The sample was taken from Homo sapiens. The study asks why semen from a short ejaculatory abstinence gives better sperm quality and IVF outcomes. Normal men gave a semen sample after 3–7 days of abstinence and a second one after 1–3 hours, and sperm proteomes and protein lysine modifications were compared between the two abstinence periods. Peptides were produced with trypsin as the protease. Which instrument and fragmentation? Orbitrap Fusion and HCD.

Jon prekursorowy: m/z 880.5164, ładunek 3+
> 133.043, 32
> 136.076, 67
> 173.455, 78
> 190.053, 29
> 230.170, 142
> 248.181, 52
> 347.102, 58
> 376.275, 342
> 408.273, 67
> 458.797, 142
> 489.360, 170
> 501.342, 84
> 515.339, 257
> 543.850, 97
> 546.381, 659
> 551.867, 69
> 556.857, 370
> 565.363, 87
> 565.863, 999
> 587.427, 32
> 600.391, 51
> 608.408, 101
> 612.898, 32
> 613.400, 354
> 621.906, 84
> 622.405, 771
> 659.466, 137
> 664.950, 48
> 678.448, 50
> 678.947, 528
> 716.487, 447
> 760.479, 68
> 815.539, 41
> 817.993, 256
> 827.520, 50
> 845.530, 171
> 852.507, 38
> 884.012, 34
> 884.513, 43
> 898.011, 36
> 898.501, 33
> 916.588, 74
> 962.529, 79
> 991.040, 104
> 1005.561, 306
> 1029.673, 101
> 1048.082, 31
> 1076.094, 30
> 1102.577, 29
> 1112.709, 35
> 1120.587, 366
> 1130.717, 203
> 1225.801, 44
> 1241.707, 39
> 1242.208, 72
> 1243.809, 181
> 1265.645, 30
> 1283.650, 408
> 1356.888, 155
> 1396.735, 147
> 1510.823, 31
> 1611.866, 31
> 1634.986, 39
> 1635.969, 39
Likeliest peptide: (tmt)-K(tmt)VETITIIYDC(cam)EGLGLK(tmt)
How sure: very strong, 99%
PTMs: a TMT 6/10/11-plex tag on the N-terminus, a TMT 6/10/11-plex tag on K1, carbamidomethylation on C11 and a TMT 6/10/11-plex tag on K17; Chemical formula: C111[13C]12H206N23[15N]3O34S; Theoretical neutral mass: 2638.5224 Da; Intensity explained: 87%; Cleavages seen: 15 of 16; Source protein: SEC14-like protein 2 (SEC14L2, O76054); Protein's organism: Homo sapiens; Observed mass: 2638.527 Da
Annotation:
565.863,b6++
622.405,b7++
546.381,y3
678.947,b8++
716.487,y5
1283.650,y9
556.857,b6-H2O++
1120.587,y8
613.400,b7-H2O++
376.275,y1
1005.561,y7
515.339,b5++
817.993,b10++
1130.717,b6
1243.809,b7
845.530,y6
489.360,y2
1356.888,b8
1396.735,y10
458.797,b4++
230.170,intact tag
659.466,y4
991.040,b13++
1029.673,b5
962.529,b12++
916.588,b4
760.479,b9++
408.273,b3++
136.076,imm(Y)
347.102,int C(cam)EG
827.520,y6-H2O
1225.801,b7-H2O
815.539,b3
1634.986,b10
898.011,b11++
1112.709,b6-H2O
587.427,b1
133.043,imm(C(cam))
1076.094,b15++
1265.645,y9-H2O
1102.577,y8-H2O